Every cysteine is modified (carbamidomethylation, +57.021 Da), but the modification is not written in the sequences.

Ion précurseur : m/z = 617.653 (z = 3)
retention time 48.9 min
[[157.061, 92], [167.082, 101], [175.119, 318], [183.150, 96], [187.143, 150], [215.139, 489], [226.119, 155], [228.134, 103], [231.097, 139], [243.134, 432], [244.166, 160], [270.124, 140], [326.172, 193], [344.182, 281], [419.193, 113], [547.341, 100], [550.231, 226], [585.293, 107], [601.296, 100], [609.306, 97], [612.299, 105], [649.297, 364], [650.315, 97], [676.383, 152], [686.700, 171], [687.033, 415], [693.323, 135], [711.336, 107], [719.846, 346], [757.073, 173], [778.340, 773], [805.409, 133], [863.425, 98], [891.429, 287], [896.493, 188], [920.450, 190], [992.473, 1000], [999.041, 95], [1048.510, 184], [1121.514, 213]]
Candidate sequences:
- KLTELSMQDEELMKR (confidence 0.90)
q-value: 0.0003
Protein's organism: Mus musculus
Measured neutral mass: 1849.937 Da
Annotated peaks: 175.119 y(1) | 547.341 y(4) | 676.383 y(5) | 805.409 y(6) | 920.450 y(7) | 1048.510 y(8)

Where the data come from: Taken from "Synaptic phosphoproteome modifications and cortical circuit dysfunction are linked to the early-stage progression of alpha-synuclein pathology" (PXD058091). The sample was obtained from Mus musculus. Recorded for this sample: strain: C57; material: sensorimotor cortex homogenate; treatment: monomeric alpha-synuclein (control); time: 3 months post-injection; extract: phosphopeptide enrichment (PolyMAC). Digestion: trypsin. The mass spectrometer used was Orbitrap Fusion Lumos, with HCD as the fragmentation method.